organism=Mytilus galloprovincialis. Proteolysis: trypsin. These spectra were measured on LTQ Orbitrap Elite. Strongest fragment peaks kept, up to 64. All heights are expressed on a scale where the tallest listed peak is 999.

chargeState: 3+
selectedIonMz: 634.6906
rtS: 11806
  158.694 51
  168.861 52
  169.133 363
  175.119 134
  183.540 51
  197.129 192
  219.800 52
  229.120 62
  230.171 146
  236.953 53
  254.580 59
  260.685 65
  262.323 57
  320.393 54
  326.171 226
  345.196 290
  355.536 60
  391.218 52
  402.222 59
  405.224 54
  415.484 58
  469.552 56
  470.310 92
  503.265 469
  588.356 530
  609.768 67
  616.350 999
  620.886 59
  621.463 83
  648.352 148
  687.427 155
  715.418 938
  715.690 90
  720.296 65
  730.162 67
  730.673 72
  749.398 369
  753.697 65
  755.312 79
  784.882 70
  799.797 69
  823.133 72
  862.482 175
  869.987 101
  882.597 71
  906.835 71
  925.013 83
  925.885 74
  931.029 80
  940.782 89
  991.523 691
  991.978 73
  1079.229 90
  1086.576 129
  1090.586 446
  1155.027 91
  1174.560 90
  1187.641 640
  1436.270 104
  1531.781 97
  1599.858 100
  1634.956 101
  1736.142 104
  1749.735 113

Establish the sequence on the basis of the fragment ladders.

Precursor: m/z 634.6906; charge: 3+; neutral mass: 1901.050 Da.

The y series goes from the C-terminus, and its starting value is water plus a proton (19.018):
y1 175.119: +156.101 = R
y(n) 648.352: +473.233 = a gap, not read here
y(n) 749.398: +101.046 = T
y(n) 862.482: +113.084 = L/I
y(n) 991.523: +129.041 = E
y(n) 1090.586: +99.063 = V
y(n) 1187.641: +97.055 = P
Intact peptide (MH+) less the final y ion: 714.42 = a gap, not read here

Series: b; read from: N-terminus; start: a proton (1.007):
b1 345.196: +344.189 = perhaps D, after taking off the terminal +229.16
b2 402.222: +57.026 = G
b3 503.265: +101.043 = T
b4 616.350: +113.085 = L/I
b5 715.418: +99.068 = V

Sequence with mass gaps: [344.189]GTLVPVELT[473.233]R. L = Leu or Ile.

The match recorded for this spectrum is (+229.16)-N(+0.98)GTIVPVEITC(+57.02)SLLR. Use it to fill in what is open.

Gap 344.189 -> (+229.16)-N(+0.98) (344.190)
Gap 473.233 -> C(+57.02)SLL (473.231)
Its calculated mass is 1901.049 Da, and the precursor gives 1901.050.

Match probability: 99%
What each peak is: 169.133 (internal VP-CO), 175.119 (y(1)), 197.129 (internal VP), 229.120 (internal VE), 230.171 (intact tag), 326.171 (internal PVE), 345.196 (b(1)), 402.222 (b(2)), 470.310 (y(4)-H2O), 503.265 (b(3)), 588.356 (a(4)), 616.350 (b(4)), 648.352 (y(5)), 687.427 (a(5)), 715.418 (b(5)), 749.398 (y(6)), 862.482 (y(7)), 991.523 (y(8)), 1090.586 (y(9)), 1187.641 (y(10))